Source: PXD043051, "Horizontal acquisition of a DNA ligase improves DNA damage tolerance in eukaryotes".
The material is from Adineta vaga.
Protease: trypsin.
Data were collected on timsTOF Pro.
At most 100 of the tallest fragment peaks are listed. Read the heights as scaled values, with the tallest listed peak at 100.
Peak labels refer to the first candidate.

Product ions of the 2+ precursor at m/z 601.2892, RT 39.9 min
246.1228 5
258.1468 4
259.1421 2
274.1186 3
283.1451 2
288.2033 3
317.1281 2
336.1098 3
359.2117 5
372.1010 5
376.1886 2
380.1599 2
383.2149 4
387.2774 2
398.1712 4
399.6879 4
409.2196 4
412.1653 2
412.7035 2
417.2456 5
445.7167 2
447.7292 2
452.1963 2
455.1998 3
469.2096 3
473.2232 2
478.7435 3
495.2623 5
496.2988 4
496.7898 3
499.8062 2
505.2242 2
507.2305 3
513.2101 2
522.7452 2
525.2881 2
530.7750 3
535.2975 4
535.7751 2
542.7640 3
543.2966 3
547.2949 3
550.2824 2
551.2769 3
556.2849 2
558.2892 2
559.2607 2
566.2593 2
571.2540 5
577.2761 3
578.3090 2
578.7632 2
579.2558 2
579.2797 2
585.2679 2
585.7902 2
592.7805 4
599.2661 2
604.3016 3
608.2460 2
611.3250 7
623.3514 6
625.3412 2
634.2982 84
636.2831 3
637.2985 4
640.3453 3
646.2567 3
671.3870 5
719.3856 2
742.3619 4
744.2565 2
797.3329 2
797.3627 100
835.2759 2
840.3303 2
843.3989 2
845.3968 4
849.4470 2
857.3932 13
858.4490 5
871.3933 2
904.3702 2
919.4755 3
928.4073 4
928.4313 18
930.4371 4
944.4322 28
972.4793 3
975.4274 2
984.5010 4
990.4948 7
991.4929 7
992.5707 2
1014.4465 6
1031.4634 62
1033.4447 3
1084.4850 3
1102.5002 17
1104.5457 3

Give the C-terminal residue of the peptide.
Arginine, symbol R.

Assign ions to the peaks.
288.2033 is y2; 417.2456 is y3; 577.2761 is y4; 634.2982 is y5; 797.3627 is y6; 944.4322 is y7; 1031.4634 is y8; 1102.5002 is y9; 258.1468 is b3; 559.2607 is y4-18; 507.2305 is y8-18^2+; 1084.4850 is y9-18; 592.7805 is p-17^2+; 380.1599 is internal SFY-18; 398.1712 is internal SFY; 469.2096 is internal ASFY

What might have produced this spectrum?
VASFYGC[Carbamidomethyl]ELR
Probability correct: 0.99

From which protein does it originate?
PAN2-PAN3 deadenylation complex catalytic subunit PAN2 N-terminal domain-containing protein (EDS130_LOCUS29720, A0A815CH06, Adineta ricciae), residues 53 to 62 (not unique: other genes encoding it, 1).

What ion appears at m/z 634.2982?
The peak at m/z 634.2982 is y5: the last 5 residues (GCELR), charge 1+.

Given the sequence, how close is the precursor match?
m/z (calc) = 601.2871; error = +3.4 ppm.

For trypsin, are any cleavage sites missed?
No missed sites.